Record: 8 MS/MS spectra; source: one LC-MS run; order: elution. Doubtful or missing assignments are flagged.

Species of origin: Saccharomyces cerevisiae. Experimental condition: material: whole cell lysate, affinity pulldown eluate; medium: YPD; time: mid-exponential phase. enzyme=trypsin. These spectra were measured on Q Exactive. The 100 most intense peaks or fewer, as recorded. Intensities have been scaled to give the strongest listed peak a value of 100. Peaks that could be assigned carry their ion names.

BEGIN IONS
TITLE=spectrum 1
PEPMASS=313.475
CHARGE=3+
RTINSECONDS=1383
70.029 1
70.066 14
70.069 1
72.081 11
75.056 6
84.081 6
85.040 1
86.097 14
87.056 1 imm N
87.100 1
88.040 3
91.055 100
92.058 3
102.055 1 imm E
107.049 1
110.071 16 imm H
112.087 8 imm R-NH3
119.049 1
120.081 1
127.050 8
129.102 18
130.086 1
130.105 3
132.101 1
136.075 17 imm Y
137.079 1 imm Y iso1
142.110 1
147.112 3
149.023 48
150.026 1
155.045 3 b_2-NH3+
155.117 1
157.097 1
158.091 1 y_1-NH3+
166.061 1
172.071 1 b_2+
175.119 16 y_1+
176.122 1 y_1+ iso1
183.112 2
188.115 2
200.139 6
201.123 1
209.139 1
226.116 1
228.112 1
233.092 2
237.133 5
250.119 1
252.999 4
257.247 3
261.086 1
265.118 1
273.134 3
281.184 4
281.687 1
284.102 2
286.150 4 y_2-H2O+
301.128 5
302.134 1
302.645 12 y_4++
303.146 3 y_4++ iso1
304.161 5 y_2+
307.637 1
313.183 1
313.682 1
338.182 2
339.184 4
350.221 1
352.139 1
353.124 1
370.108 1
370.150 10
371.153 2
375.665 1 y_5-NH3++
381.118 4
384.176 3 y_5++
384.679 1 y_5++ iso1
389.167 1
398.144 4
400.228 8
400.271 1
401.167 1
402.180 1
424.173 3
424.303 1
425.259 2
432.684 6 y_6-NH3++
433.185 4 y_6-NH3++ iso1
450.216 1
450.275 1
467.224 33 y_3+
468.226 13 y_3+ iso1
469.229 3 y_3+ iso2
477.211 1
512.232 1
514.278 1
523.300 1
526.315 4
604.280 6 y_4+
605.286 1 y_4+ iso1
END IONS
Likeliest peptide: GNYHYER
Confidence: 0.99
Alternative assignments: none close
Modified residues: none
Calculated mass: 937.4042 Da
Explained intensity: 31%
Bond coverage: 5 of 6

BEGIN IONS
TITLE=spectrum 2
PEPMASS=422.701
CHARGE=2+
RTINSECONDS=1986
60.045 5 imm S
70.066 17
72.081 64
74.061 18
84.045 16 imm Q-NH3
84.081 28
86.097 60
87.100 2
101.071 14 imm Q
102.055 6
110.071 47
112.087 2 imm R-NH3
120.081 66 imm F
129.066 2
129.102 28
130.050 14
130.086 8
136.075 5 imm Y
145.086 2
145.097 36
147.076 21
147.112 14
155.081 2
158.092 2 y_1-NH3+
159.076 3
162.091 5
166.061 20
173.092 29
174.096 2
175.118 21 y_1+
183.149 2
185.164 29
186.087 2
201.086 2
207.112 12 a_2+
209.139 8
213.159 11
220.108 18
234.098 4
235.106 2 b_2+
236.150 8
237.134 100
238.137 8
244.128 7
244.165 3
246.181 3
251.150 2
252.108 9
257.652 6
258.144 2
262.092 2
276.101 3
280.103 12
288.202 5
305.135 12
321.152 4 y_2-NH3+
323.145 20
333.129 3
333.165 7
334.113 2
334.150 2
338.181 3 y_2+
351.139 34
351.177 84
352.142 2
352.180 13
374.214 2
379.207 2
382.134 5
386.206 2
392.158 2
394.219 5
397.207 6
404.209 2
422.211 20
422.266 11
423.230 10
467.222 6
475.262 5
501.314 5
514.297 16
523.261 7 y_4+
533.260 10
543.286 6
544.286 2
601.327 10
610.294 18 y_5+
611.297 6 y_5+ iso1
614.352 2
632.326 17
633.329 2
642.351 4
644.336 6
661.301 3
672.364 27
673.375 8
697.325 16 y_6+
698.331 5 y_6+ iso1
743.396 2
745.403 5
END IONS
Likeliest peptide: FSSGQYR
Confidence: 0.90
Alternative assignments: none close
Modified residues: none
Calculated mass: 843.3875 Da
Explained intensity: 16%
Bond coverage: 5 of 6
Further peaks fit a co-eluting peptide: TAASPIER (2+, m/z 422.73): b_2+ 173.092, b_3+ 244.128, y_4+ 514.297, y_5+ 601.327, y_6+ 672.364

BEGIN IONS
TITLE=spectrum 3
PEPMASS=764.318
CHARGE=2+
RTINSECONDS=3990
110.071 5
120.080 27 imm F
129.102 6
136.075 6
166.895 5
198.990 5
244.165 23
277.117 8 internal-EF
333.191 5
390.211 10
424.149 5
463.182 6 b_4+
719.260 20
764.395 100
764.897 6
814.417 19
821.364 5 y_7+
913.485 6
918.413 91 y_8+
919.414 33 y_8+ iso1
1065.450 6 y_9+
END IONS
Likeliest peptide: GEFEM(ox)PSDDEISR
Confidence: 0.90
Alternative assignments: none close
Modified residues: oxidation on M5
Calculated mass: 1526.6195 Da
Explained intensity: 45%
Bond coverage: 3 of 12

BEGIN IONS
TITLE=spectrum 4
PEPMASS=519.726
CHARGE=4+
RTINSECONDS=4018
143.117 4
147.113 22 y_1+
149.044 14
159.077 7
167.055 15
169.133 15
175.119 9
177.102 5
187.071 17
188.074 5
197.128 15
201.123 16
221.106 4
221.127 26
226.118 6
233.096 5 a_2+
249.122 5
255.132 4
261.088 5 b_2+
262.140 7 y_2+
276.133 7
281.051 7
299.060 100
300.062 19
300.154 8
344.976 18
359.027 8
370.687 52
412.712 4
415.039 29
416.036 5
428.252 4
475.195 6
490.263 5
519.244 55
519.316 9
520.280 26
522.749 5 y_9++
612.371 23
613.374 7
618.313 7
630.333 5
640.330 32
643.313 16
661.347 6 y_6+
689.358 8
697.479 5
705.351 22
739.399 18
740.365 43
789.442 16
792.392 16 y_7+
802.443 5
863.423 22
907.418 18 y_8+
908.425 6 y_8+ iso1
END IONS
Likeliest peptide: MEEHM(ox)STLGHDMSALQDK
Confidence: 0.80
Alternative assignments: M(ox)EEHMSTLGHDMSALQDK, 0.10
Localization is not certain.

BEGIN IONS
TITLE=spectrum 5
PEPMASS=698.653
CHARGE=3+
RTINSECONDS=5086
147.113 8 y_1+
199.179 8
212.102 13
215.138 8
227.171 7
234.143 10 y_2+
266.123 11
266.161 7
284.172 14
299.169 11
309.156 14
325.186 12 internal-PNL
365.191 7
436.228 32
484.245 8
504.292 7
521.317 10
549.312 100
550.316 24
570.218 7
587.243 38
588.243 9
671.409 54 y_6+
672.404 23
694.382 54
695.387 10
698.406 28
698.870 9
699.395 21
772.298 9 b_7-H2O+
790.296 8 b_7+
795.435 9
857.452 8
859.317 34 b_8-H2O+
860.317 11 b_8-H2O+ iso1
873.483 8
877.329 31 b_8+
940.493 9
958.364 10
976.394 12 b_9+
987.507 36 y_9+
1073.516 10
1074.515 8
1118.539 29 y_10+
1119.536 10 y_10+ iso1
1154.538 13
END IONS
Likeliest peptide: FSHDSSESVMDSNPNLLSK
Confidence: 0.90
Alternative assignments: none close
Modified residues: none
Calculated mass: 2092.9371 Da
Explained intensity: 32%
Bond coverage: 7 of 18

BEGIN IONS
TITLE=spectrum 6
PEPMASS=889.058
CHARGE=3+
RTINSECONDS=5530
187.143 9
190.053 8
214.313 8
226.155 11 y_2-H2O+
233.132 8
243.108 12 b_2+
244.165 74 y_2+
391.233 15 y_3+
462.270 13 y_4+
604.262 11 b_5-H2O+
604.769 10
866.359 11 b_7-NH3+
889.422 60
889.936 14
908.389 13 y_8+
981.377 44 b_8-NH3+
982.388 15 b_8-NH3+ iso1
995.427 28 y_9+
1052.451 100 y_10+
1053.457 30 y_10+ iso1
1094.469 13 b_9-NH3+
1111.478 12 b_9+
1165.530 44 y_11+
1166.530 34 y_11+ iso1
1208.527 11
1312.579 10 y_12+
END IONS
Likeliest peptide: QNNQHFNDINQM(ox)LGSSDEDAFPK
Confidence: 0.90
Alternative assignments: none close
Modified residues: oxidation on M12
Calculated mass: 2664.1511 Da
Explained intensity: 79%
Bond coverage: 10 of 22

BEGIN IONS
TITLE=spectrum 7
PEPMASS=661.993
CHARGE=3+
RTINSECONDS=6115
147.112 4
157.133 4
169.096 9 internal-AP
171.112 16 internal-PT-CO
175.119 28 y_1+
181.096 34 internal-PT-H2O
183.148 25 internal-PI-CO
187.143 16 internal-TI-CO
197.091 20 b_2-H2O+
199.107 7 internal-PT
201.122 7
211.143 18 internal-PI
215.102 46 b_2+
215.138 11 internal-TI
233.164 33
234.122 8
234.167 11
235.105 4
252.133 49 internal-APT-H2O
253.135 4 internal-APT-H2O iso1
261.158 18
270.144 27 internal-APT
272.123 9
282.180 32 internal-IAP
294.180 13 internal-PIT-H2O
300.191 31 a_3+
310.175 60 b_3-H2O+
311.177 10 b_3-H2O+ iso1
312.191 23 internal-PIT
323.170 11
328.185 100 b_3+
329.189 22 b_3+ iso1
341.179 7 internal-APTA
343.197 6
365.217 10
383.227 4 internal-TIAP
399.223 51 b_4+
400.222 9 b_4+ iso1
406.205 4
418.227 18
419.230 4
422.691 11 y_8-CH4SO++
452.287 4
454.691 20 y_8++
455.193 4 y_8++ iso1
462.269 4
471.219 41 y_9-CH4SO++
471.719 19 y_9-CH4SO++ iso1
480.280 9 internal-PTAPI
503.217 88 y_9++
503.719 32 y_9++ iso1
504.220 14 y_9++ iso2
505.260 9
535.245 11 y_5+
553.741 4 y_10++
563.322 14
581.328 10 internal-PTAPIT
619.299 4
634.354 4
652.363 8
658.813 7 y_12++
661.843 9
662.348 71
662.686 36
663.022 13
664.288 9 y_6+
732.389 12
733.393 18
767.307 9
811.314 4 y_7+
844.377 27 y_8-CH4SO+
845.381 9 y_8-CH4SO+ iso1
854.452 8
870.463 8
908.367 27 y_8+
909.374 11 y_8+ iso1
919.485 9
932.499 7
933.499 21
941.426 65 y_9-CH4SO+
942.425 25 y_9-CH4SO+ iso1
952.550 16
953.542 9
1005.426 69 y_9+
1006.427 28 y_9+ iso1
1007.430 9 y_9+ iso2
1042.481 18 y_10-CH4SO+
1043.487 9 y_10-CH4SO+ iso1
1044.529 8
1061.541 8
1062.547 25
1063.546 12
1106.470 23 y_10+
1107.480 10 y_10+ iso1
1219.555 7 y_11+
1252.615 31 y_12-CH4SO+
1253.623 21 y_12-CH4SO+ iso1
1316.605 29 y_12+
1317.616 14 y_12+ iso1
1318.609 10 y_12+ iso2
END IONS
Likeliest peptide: (ac)-ATIAPTAPITPPM(ox)ESTGDR
Confidence: 0.99
Alternative assignments: none close
Modified residues: acetylation on the N-terminus and oxidation on M13
Calculated mass: 1982.9619 Da
Explained intensity: 74%
Bond coverage: 12 of 18

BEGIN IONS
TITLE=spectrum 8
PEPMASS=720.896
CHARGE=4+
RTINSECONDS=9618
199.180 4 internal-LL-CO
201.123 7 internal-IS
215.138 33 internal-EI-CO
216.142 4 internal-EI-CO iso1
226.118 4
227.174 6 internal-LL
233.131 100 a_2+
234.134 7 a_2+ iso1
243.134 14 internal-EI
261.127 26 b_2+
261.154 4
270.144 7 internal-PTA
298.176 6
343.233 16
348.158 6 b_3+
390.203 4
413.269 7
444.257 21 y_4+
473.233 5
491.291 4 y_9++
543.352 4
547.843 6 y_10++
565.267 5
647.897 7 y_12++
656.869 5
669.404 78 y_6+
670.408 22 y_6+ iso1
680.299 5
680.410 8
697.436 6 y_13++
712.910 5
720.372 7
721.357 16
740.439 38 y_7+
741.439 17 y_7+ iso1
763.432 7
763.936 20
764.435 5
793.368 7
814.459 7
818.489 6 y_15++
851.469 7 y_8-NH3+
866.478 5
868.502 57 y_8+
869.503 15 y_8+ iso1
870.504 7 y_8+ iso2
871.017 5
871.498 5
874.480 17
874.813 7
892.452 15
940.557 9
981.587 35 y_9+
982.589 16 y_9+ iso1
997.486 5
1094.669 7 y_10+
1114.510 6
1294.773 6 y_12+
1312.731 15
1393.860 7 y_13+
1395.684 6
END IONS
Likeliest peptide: M(ox)ISSLFDSGKYEIVSLLLQAPKPTAR
Confidence: 0.90
Alternative assignments: none close
Modified residues: oxidation on M1
Calculated mass: 2879.5467 Da
Explained intensity: 70%
Bond coverage: 11 of 25